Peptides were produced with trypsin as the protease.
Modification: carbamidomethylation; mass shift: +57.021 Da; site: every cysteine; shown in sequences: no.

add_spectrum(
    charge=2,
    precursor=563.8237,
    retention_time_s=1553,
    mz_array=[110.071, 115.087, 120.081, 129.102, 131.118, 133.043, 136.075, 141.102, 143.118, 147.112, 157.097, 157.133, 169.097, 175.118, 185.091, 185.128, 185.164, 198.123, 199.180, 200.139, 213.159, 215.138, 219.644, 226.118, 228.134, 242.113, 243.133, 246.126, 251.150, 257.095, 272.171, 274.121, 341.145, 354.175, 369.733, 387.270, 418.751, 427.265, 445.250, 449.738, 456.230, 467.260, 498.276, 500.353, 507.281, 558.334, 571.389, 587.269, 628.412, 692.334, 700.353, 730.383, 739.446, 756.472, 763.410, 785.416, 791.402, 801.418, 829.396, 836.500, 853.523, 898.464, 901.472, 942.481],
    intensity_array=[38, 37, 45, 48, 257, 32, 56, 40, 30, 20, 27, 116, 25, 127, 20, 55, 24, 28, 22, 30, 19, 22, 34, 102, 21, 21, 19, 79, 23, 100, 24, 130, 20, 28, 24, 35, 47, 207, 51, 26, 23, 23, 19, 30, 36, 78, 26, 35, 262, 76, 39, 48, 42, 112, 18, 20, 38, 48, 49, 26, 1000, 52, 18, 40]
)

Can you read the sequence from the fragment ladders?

A neutral mass of 1125.633 Da follows from the precursor at m/z 563.8237 with charge 2+.

y series, reading in from the C-terminus, initial value water plus a proton (19.018):
y1 175.118: +156.100 = R
y3 387.270: +212.152 = possibly L/I + V
y4 500.353: +113.083 = L/I
y5 571.389: +71.036 = A
y6 628.412: +57.023 = G
y7 756.472: +128.060 = Q
y8 853.523: +97.051 = P
Remaining mass between the last y ion and MH+: 273.12 = possibly C(+57.02) + L/I, or S + W

From these steps alone: [273.12]PQGAL[212.152]R. Read L as L or I.

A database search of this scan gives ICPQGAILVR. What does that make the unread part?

Gap 273.12 -> IC(+57.02) (273.115)
Gap 212.152 -> LV (212.152)
Total: 1125.633 Da calculated, 1125.633 Da from the precursor.

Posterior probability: 99%
Annotation:
133.04  Imm-C(cam)
157.13  AI-CO internal
175.12  y1
185.13  AI internal
185.16  LV-CO internal
198.12  PQ-CO internal
213.16  LV internal
226.12  PQ internal
246.13  a2
274.12  b2
354.18  PQGA internal
387.27  y3
418.75  y8-NH3++
427.27  y8++
467.26  PQGAI internal
500.35  y4
507.28  y9++
571.39  y5
628.41  y6
739.45  y7-NH3
756.47  y7
836.50  y8-NH3
853.52  y8